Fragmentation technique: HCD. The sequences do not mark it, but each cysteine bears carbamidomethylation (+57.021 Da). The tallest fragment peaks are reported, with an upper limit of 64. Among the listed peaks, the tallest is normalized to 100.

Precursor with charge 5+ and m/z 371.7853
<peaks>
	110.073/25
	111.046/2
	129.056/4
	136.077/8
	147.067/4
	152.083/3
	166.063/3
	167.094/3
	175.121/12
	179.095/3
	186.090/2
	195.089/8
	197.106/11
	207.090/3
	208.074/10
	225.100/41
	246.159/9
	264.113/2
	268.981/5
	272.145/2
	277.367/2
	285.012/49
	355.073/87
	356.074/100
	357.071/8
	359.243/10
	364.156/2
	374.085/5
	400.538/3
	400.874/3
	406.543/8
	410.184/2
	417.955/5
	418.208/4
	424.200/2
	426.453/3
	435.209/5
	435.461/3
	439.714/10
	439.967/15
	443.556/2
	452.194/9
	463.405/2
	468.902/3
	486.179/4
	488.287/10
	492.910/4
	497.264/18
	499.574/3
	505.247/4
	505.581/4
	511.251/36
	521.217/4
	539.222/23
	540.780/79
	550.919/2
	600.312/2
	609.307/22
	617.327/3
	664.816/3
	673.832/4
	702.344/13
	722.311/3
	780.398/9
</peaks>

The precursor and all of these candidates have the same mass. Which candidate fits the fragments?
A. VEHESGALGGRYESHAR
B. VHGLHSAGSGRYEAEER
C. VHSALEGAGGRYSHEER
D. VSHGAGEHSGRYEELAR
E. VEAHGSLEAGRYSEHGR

D - VSHGAGEHSGRYEELAR. How many b and y ions does each candidate match? 2 for A, 2 for B, 2 for C, 13 for D and 1 for E.

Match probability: 0.99
What each peak is:
- 175.121: y1
- 246.159: y2
- 359.243: y3
- 488.287: y4
- 617.327: y5
- 780.398: y6
- 497.264: y8++
- 540.780: y9++
- 609.307: y10++
- 406.543: y10+++
- 673.832: y11++
- 702.344: y12++
- 511.251: y14+++
- 186.090: GAG internal
- 110.073: imm H
- 136.077: imm Y